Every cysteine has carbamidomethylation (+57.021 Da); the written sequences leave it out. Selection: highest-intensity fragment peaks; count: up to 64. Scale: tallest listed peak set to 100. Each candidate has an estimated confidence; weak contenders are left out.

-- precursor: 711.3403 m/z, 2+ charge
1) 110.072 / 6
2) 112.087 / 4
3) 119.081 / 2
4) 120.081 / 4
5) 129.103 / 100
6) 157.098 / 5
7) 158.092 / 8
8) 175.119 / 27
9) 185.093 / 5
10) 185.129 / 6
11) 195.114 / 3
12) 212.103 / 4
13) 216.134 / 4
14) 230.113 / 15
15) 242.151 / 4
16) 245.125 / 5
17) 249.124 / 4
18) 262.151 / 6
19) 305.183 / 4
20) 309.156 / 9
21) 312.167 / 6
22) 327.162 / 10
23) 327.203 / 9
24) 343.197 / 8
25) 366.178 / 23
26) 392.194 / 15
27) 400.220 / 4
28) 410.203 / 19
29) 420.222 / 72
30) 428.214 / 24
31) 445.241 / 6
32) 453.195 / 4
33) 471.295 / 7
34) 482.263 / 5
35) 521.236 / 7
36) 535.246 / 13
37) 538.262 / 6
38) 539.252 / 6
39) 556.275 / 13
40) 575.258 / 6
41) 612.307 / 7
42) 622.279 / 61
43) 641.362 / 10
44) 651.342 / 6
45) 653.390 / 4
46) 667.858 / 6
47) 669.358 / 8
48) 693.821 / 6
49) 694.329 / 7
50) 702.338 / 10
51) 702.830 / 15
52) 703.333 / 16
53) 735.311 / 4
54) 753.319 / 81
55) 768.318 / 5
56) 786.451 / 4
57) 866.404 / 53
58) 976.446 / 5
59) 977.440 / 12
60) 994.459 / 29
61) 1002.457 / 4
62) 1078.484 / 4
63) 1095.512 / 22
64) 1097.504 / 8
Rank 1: [Gln->pyro-Glu]-QSKTQLMSDGTSR [very strong, 99%]
Modifications: cyclisation to pyroglutamate on the N-terminus
Formula: C56H96N18O23S
Calculated mass: 1420.6616 Da
Share of listed intensity explained: 71%
Bond coverage: 10 of 12
From protein: Alcohol dehydrogenase 6 (ADH6, P28332)
Residues: 118-130
Assigned peaks: 112.087 immonium R-17; 158.092 y1-17; 175.119 y1; 212.103 internal TQ-18; 216.134 internal SK; 230.113 internal TQ; 242.151 internal QL; 245.125 y2-17; 262.151 y2; 309.156 b3-18; 343.197 internal TQL; 400.220 a4; 410.203 b4-18; 420.222 y4; 428.214 b4; 445.241 internal SKTQ; 471.295 internal KTQL; 521.236 b10-18^2; 535.246 y5; 538.262 b5-18; 539.252 b5-17; 556.275 b5; 612.307 y11^2; 622.279 y6; 641.362 a6; 651.342 b6-18; 669.358 b6; 702.338 precursor-18^2; 702.830 precursor-17^2; 703.333 precursor-17^2 M+1; 735.311 y7-18; 753.319 y7; 866.404 y8; 976.446 y9-18; 977.440 y9-17; 994.459 y9; 1002.457 b9; 1078.484 y10-17; 1095.512 y10

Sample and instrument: Sample species: Homo sapiens. Sample details: method: Q Exactive, LC-MS/MS. Digestion: trypsin. Acquired with HCD fragmentation.